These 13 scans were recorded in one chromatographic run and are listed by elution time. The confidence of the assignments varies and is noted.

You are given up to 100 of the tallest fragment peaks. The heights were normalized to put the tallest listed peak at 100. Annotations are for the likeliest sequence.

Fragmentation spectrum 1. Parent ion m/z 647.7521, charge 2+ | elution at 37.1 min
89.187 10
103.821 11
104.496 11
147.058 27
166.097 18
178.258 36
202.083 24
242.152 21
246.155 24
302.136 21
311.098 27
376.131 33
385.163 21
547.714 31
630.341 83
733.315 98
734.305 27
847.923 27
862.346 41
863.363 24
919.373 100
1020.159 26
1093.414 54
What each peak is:
733.315  y7
862.346  y8
919.373  y9
1093.414  y10
202.083  b2
376.131  b3
Top candidate: SNC[+71.0371]GEGGEDAER
Match probability: 0.90
Runners-up: nothing close
Precursor neutral mass: 1293.490 Da

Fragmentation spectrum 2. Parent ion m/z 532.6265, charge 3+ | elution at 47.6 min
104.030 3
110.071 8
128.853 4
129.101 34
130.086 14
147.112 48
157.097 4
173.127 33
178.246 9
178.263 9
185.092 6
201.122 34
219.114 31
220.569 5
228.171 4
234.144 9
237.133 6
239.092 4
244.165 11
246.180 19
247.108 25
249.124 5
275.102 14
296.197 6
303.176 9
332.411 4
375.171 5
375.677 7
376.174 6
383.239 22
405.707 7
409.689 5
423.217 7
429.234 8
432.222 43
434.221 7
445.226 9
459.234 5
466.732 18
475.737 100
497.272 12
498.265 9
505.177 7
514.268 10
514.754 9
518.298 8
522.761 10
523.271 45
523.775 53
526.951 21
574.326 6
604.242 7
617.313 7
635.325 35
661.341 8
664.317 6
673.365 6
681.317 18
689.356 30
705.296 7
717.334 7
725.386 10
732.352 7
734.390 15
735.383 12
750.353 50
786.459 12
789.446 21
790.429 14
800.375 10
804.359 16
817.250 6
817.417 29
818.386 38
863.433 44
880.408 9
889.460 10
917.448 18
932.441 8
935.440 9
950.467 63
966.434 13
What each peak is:
147.112  y1
786.459  y7
734.390  y14++
673.365  b7
405.707  b8++
434.221  b9++
661.341  b13++
725.386  b14++
129.101  y1-H2O
130.086  y1-NH3
526.951  prec-NH3+++
110.071  H immonium
Top candidate: KGSISAEHGIGFHKK
Match probability: 0.90
Runners-up: nothing close
Modified residues: none
Elemental formula: C71H114N22O20
Mass error: -0.2 ppm
Matched intensity: 14%
Cleavages seen: 6 of 14
Precursor neutral mass: 1594.858 Da
Likely also present: ISLDHDHVK [z=2] - b2 201.122, y2 246.180, y3 383.239, b4 429.234, y4 498.265, y5 635.325, b6 681.317, y6 750.353, b7 818.386, y7 863.433, b8 917.448, y8 950.467

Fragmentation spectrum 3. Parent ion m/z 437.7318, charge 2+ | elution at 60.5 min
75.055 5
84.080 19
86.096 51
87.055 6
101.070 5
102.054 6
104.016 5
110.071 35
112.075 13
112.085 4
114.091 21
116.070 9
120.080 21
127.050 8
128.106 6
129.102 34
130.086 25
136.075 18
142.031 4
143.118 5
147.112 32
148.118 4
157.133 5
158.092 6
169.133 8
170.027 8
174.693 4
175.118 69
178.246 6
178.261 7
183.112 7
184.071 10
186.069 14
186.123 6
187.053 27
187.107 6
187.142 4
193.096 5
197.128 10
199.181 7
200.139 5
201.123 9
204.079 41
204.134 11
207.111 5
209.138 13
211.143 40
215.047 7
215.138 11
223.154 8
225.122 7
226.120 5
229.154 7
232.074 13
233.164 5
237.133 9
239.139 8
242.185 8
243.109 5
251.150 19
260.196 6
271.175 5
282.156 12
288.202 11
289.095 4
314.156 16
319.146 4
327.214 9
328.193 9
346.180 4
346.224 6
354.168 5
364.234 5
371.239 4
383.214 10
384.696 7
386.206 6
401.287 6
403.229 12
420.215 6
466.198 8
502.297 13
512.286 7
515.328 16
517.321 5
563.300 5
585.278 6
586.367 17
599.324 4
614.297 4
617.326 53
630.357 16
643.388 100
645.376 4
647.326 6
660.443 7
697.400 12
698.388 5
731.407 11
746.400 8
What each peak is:
175.118  y1
288.202  y2
401.287  y3
515.328  y4
586.367  y5
643.388  y6
232.074  b2
289.095  b3
158.092  y1-NH3
271.175  y2-NH3
204.079  a2
243.109  int GAN
86.096  L/I immonium
87.055  N immonium
112.085  R-NH3 immonium
Top candidate: GC[+71.0371]GANILR
Match probability: 0.90
Runners-up: nothing close
Precursor neutral mass: 873.449 Da

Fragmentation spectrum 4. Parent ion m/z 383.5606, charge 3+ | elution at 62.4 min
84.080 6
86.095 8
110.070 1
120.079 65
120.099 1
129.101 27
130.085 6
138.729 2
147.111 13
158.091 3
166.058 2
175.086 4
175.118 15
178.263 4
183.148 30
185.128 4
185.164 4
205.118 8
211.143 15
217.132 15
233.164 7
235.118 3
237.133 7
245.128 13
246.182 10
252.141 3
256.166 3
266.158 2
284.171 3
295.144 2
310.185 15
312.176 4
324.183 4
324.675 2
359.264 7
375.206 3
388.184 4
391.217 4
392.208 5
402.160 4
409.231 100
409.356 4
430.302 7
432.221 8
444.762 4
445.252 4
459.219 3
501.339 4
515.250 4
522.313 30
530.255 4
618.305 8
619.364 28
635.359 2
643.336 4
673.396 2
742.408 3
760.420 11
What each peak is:
147.111  y1
246.182  y2
359.264  y3
430.302  y4
501.339  y5
673.396  y7
760.420  y8
444.762  y9++
324.675  b6++
129.101  y1-H2O
130.085  y1-NH3
742.408  y8-H2O
233.164  a2
256.166  int AAL
388.184  int KSGD
84.080  K-NH3 immonium
86.095  L/I immonium
120.079  F immonium
Top candidate: FLKSGDAALVK
Match probability: 0.99
Runners-up: nothing close
Modified residues: none
Elemental formula: C53H89N13O15
Mass error: -0.1 ppm
Matched intensity: 33%
Cleavages seen: 8 of 10
Precursor neutral mass: 1147.660 Da

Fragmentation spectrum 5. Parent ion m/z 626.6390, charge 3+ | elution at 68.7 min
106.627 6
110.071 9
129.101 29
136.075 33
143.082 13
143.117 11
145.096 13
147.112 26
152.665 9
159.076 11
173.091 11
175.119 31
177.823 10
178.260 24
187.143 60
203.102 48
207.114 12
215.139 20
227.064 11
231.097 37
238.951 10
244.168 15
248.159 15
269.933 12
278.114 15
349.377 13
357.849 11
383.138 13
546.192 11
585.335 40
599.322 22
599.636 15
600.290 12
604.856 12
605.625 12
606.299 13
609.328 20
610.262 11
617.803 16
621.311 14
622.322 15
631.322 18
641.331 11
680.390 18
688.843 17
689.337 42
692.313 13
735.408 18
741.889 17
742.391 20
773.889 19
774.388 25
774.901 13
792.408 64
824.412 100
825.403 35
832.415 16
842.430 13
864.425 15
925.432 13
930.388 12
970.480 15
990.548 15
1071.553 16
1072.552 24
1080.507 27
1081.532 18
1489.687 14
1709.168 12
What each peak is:
175.119  y1
631.322  y10++
688.843  y11++
773.889  y13++
824.412  y14++
231.097  b2
599.322  y10-CH4SO++
622.322  y10-H2O++
741.889  y13-CH4SO++
792.408  y14-CH4SO++
203.102  a2
742.391  y13-CH4SO++ isotope
774.388  y13++ isotope
Top candidate: TETGIDLENDRM[+15.9949]AIQR
Match probability: 0.90
Runners-up: nothing close
Modified residues: oxidation on M12
Elemental formula: C75H128N24O30S
Mass error: +0.1 ppm
Matched intensity: 31%
Cleavages seen: 5 of 15
Precursor neutral mass: 1876.895 Da

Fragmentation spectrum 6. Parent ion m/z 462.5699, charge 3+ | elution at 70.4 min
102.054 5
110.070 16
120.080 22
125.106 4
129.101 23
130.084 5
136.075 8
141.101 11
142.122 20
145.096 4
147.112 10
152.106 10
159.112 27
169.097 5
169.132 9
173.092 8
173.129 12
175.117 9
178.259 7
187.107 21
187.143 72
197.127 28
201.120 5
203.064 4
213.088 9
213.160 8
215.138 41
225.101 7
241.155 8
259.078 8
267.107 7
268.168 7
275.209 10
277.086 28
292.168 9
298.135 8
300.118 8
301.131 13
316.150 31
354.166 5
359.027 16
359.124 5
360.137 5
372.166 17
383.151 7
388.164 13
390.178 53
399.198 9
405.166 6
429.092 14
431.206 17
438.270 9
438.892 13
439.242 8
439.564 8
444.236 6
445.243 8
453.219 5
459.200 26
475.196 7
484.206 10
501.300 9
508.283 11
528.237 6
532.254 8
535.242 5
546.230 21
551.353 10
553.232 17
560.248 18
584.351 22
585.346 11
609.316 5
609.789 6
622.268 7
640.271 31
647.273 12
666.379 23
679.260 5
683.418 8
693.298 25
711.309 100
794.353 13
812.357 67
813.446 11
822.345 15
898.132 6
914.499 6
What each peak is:
147.112  y1
275.209  y2
438.270  y3
551.353  y4
666.379  y5
813.446  y6
914.499  y7
508.283  y8++
609.316  y10++
438.892  y11+++
169.097  b2
129.101  y1-H2O
130.084  y1-NH3
141.101  a2
120.080  F immonium
136.075  Y immonium
Top candidate: APSDTTFDLYKK
Match probability: 0.90
Runners-up: nothing close
Modified residues: none
Elemental formula: C63H96N14O21
Mass error: +0.3 ppm
Matched intensity: 14%
Cleavages seen: 10 of 11
Precursor neutral mass: 1384.688 Da

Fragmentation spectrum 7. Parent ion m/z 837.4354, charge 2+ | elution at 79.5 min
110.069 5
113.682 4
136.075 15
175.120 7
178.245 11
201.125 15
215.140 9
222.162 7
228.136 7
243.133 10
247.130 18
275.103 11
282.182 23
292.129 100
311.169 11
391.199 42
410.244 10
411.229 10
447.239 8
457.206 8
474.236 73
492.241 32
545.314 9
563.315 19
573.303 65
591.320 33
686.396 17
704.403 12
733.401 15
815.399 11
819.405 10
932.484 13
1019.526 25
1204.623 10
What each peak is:
175.120  y1
733.401  y6
932.484  y8
1019.526  y9
1204.623  y11
243.133  b2
215.140  a2
Top candidate: ELLNGQSAQGIITC[+71.0371]R
Match probability: 0.90
Runners-up: nothing close
Precursor neutral mass: 1672.856 Da

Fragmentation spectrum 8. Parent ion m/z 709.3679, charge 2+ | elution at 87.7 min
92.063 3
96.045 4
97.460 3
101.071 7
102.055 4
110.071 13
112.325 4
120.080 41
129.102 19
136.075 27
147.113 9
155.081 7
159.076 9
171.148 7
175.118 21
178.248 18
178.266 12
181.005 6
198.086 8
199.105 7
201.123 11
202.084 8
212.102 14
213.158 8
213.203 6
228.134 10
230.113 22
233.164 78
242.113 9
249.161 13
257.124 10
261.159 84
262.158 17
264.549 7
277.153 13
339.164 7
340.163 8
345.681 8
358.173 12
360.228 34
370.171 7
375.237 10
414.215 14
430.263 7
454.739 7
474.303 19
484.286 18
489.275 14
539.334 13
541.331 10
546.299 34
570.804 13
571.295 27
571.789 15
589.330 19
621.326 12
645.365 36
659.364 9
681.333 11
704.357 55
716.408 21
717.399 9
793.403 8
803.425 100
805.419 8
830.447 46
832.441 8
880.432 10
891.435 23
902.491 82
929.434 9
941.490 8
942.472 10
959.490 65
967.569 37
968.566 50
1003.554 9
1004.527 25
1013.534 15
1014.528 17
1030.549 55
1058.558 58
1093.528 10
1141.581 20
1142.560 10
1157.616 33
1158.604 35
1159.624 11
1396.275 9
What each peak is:
175.118  y1
375.237  y3
474.303  y4
589.330  y5
704.357  y6
803.425  y7
902.491  y8
1030.549  y9
1158.604  y10
159.076  b2
1013.534  y9-NH3
1141.581  y10-NH3
570.804  y10-H2O++
571.295  y10-NH3++
621.326  y11-H2O++
242.113  b3-H2O
370.171  b4-H2O
340.163  int TQQ-H2O
358.173  int TQQ
101.071  Q immonium
1014.528  y9-NH3 isotope
Top candidate: ASTQQVVDDVLSR
Match probability: 0.99
Runners-up: nothing close
Modified residues: none
Elemental formula: C58H100N18O23
Mass error: +0.3 ppm
Matched intensity: 31%
Cleavages seen: 10 of 12
Precursor neutral mass: 1416.721 Da

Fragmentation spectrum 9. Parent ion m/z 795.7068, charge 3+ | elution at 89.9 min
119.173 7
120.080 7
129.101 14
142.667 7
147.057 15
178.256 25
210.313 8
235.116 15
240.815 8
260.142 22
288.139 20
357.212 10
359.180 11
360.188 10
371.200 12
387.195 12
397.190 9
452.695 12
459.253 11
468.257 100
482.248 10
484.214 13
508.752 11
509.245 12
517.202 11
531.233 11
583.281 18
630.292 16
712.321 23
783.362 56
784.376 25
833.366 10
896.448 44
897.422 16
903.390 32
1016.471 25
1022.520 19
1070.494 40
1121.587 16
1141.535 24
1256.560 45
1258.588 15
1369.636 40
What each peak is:
371.200  y3
468.257  y4
583.281  y5
712.321  y6
783.362  y7
896.448  y8
1070.494  y9
1141.535  y10
1256.560  y11
1369.636  y12
288.139  b2
630.292  b5
903.390  b8
1016.471  b9
129.101  y1-H2O
260.142  a2
Top candidate: IC[+71.0371]DQVSDAILDAC[+71.0371]LAEDPHSK
Match probability: 0.90
Runners-up: nothing close
Precursor neutral mass: 2384.099 Da

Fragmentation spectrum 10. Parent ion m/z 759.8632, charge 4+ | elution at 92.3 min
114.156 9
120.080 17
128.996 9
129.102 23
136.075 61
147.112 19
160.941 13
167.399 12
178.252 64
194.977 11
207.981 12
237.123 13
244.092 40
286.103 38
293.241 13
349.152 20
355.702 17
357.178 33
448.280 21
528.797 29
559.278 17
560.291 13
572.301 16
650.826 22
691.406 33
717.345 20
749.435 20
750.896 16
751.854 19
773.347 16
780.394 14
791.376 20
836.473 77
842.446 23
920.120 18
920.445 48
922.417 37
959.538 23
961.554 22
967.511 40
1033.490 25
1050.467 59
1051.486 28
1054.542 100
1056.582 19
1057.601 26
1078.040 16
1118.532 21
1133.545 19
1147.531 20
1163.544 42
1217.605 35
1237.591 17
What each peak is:
147.112  y1
448.280  y4
749.435  y7
836.473  y8
967.511  y9
1054.542  y10
1217.605  y11
1147.531  y21++
842.446  b8
129.102  y1-H2O
650.826  y12-H2O++
751.854  y14-H2O++
136.075  Y immonium
Top candidate: RDGVLDSVTDQDSKDSTYSMSSTLSLTK
Match probability: 0.90
Runners-up: nothing close
Modified residues: none
Elemental formula: C124H206N34O52S
Mass error: -0.1 ppm
Matched intensity: 34%
Cleavages seen: 9 of 27
Precursor neutral mass: 3035.424 Da

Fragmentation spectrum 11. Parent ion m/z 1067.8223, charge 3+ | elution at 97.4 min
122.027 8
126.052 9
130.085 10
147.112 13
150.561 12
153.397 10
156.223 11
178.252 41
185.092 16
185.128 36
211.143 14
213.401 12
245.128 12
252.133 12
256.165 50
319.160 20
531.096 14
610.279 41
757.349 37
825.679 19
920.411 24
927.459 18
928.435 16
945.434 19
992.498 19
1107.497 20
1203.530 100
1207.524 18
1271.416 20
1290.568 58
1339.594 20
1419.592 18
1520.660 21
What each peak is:
147.112  y1
319.160  y3
610.279  y5
757.349  y6
920.411  y7
1203.530  y10
1290.568  y11
1419.592  y12
1520.660  y13
185.128  b2
256.165  b3
1339.594  b14
130.085  y1-NH3
185.092  int SP
245.128  int ML
Top candidate: ALALGSSTVM[+15.9949]M[+15.9949]GGMLAGTTESPGEYFYQDGK
Match probability: 0.35
Runners-up: ALALGSSTVM[+15.9949]MGGM[+15.9949]LAGTTESPGEYFYQDGK - 0.30; ALALGSSTVMM[+15.9949]GGM[+15.9949]LAGTTESPGEYFYQDGK - 0.25
The peaks do not settle the modification site.
Precursor neutral mass: 3200.445 Da

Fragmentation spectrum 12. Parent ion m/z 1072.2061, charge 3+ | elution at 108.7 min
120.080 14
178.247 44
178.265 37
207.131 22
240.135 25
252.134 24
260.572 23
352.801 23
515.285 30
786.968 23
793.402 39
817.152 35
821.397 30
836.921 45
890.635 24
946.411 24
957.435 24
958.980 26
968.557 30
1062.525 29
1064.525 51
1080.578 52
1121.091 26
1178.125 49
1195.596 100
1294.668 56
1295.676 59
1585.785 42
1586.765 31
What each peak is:
1080.578  y10
1195.596  y11
1294.668  y12
1585.785  y15
793.402  y15++
836.921  y16++
1121.091  y21++
240.135  b2
207.131  y4-NH3++
957.435  b9-NH3
120.080  F immonium
1295.676  y12 isotope
Top candidate: [-17.0265]-QKTDGNSFLINLIDSPGHVDFSSEVTAALR
Match probability: 0.90
Runners-up: nothing close
Modified residues: cyclisation to pyroglutamate on the N-terminus
Elemental formula: C141H220N38O48
Mass error: +0.7 ppm
Matched intensity: 49%
Cleavages seen: 7 of 29
Precursor neutral mass: 3213.596 Da

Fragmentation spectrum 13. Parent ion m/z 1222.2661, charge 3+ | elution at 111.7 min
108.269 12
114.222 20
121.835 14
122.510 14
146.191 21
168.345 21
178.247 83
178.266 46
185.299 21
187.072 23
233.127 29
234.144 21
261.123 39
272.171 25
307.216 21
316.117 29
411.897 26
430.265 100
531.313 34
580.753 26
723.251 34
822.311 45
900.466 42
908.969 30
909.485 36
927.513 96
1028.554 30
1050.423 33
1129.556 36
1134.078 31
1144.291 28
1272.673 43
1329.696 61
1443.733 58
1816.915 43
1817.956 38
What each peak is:
234.144  y2
430.265  y4
531.313  y5
927.513  y9
1028.554  y10
1272.673  y12
1329.696  y13
1443.733  y14
1816.915  y17
908.969  y17++
187.072  b2
316.117  b3
723.251  b6
822.311  b7
1050.423  b9
909.485  y9-H2O
900.466  y17-NH3++
233.127  int PY-CO
261.123  int PY
Top candidate: DAEYDEVVEIDLNTLEPYINGPFTPDLATPVSK
Match probability: 0.90
Runners-up: nothing close
Modified residues: none
Elemental formula: C165H250N36O58
Mass error: +1.2 ppm
Matched intensity: 63%
Cleavages seen: 14 of 32
Precursor neutral mass: 3663.776 Da

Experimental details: Sample details: organism: Saccharomyces cerevisiae. Digest: trypsin. Precursor fragmentation: HCD.